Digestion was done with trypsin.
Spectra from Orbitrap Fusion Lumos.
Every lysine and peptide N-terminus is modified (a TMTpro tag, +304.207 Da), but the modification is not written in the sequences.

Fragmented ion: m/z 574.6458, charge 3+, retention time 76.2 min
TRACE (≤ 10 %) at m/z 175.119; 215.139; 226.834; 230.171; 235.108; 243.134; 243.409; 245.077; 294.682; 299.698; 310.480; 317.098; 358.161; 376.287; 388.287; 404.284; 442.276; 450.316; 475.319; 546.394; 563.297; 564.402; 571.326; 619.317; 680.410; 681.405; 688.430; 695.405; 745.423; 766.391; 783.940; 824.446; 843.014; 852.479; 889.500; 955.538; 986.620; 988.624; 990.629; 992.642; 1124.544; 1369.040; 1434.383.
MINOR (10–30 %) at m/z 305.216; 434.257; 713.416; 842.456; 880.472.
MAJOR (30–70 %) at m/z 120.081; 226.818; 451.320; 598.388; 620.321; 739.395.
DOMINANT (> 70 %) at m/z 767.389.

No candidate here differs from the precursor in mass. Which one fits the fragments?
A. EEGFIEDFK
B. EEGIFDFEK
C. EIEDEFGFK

It's A: EEGFIEDFK. b and y ions matched to peaks: 12 for A, 6 for B and 5 for C.

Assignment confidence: 99%
Fragment ions: b4 at 767.389, b3 at 620.321, y1 at 451.320, a4 at 739.395, imm F at 120.081, y2 at 598.388, y3 at 713.416, y4 at 842.456, b5 at 880.472, b1 at 434.257, tag ion at 305.216, b2 at 563.297, b7 at 1124.544, y4-H2O at 824.446, internal-IE at 243.134, internal-IED at 358.161, a5 at 852.479, y2++ at 299.698, internal-ED at 245.077, internal-IE-CO at 215.139, y3-H2O at 695.405, y5 at 955.538